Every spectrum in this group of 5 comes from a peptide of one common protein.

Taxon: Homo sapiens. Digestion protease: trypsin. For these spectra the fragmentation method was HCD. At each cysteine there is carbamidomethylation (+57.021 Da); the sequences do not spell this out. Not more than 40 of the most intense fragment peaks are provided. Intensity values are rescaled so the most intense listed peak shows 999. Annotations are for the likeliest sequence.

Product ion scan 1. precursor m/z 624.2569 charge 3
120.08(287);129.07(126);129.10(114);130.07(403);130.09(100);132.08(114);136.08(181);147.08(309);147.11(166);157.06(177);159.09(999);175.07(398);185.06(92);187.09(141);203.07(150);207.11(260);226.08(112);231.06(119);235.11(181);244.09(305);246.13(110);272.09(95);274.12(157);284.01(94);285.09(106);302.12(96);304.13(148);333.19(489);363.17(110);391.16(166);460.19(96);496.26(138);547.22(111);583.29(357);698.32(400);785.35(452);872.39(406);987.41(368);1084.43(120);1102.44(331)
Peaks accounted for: 147.11: y1 | 333.19: y2 | 496.26: y3 | 583.29: y4 | 698.32: y5 | 785.35: y6 | 872.39: y7 | 987.41: y8 | 1102.44: y9 | 175.07: b2 | 129.10: y1-H2O | 130.09: y1-NH3 | 1084.43: y9-H2O | 157.06: b2-H2O | 244.09: b3-H2O | 391.16: b4-H2O | 147.08: a2 | 185.06: internal DS-H2O | 203.07: internal DS | 207.11: internal SF-CO | 231.06: internal DD | 235.11: internal SF | 246.13: internal SW-CO | 274.12: internal SW | 302.12: internal WD | 120.08: immonium F | 136.08: immonium Y | 159.09: immonium W
Peptide candidates:
#1 SSSFSSWDDSSDSYWK (99%)

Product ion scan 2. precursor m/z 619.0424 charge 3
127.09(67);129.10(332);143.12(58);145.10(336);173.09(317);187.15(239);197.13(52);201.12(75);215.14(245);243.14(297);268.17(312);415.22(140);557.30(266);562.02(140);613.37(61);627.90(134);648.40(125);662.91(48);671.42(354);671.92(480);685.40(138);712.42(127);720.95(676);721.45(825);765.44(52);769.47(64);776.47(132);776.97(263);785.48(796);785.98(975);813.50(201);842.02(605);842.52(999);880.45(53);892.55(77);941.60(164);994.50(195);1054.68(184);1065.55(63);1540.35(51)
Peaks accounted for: 557.30: y5 | 685.40: y6 | 813.50: y7 | 941.60: y8 | 1054.68: y9 | 627.90: y11^2 | 671.42: y12^2 | 720.95: y13^2 | 785.48: y14^2 | 842.02: y15^2 | 892.55: y16^2 | 173.09: b2 | 415.22: b4 | 129.10: y1-H2O | 201.12: y2-NH3 | 662.91: y12-NH3^2 | 776.47: y14-H2O^2 | 776.97: y14-NH3^2 | 268.17: b3-H2O | 145.10: a2 | 613.37: parent-NH3^3 | 187.15: internal TL-CO | 197.13: internal TL-H2O | 215.14: internal TL | 243.14: internal LE | 671.92: y12^2 M+1 | 721.45: y13^2 M+1 | 785.98: y14^2 M+1 | 842.52: y15^2 M+1
Peptide candidates:
#1 ATLEVSSIIKKKPNQAK (99%)

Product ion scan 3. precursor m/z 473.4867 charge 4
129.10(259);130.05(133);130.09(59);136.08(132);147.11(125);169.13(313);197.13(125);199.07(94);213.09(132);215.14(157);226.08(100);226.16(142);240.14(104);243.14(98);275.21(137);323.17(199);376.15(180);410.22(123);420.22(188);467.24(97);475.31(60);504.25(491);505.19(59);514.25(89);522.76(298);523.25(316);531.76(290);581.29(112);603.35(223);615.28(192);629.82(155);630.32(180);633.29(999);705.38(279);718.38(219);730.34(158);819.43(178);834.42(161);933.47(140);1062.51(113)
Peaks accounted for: 147.11: y1 | 275.21: y2 | 603.35: y5 | 718.38: y6 | 819.43: y7 | 410.22: y7^2 | 933.47: y8 | 467.24: y8^2 | 1062.51: y9 | 531.76: y9^2 | 581.29: y10^2 | 629.82: y11^2 | 420.22: y11^3 | 226.16: b2 | 504.25: b4 | 633.29: b5 | 730.34: b6 | 129.10: y1-H2O | 130.09: y1-NH3 | 522.76: y9-H2O^2 | 323.17: b3-H2O | 615.28: b5-H2O | 169.13: internal PV-CO | 197.13: internal PV | 213.09: internal PD | 376.15: internal PDY | 136.08: immonium Y | 523.25: y9-H2O^2 M+1 | 630.32: y11^2 M+1
Peptide candidates:
#1 KPDYEPVENTDEAQKK (99%)

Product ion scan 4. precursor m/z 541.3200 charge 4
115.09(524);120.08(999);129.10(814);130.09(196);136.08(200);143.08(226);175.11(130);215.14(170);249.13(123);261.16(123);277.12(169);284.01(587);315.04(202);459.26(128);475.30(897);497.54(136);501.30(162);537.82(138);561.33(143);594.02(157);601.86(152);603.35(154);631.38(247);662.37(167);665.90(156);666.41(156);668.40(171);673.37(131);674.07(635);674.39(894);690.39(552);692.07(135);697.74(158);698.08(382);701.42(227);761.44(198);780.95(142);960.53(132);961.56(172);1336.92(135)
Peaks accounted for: 475.30: y4 | 603.35: y5 | 690.39: y6 | 761.44: y7 | 961.56: y9 | 601.86: y11^2 | 631.38: y16^3 | 674.07: y17^3 | 697.74: y18^3 | 143.08: b2 | 960.53: b8 | 701.42: b12^2 | 129.10: y1-H2O | 130.09: y1-NH3 | 673.37: y6-NH3 | 115.09: a2 | 136.08: immonium Y | 674.39: y17^3 M+1 | 698.08: y18^3 M+1
Peptide candidates:
#1 AAQLYREKIKSLASQATRK (99%)

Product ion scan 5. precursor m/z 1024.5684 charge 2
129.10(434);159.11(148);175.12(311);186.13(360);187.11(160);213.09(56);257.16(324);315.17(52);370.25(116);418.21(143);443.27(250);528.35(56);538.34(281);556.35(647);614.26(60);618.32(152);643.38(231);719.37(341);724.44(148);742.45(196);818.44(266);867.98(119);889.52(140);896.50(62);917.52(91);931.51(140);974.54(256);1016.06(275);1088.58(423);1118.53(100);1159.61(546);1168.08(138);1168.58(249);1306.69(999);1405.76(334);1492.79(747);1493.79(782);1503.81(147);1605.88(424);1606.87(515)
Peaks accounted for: 175.12: y1 | 418.21: y3 | 618.32: y5 | 719.37: y6 | 818.44: y7 | 917.52: y8 | 974.54: y9 | 1088.58: y10 | 1159.61: y11 | 1306.69: y12 | 1405.76: y13 | 1492.79: y14 | 1605.88: y15 | 931.51: y18^2 | 187.11: b2 | 315.17: b4 | 443.27: b5 | 556.35: b6 | 643.38: b7 | 742.45: b8 | 889.52: b9 | 538.34: b6-H2O | 724.44: b8-H2O | 159.11: a2 | 528.35: a6 | 1016.06: parent-NH3^2 | 186.13: internal GK | 257.16: internal AGK | 370.25: internal AGKL | 1493.79: y14 M+1 | 1606.87: y15 M+1
Peptide candidates:
#1 SVAGKLSVFANGVVTSIQDR (99%)

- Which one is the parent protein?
  ADP-ribosylation factor GTPase-activating protein 3 (ARFGAP3, Q9NP61).

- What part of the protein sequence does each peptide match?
  AAQLYREKIKSLASQATRK (109-127), ATLEVSSIIKKKPNQAK (206-222), SSSFSSWDDSSDSYWK (365-380), KPDYEPVENTDEAQKK (405-420), SVAGKLSVFANGVVTSIQDR (494-513).

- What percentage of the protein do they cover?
  They account for 88 of the protein's 516 residues (17%).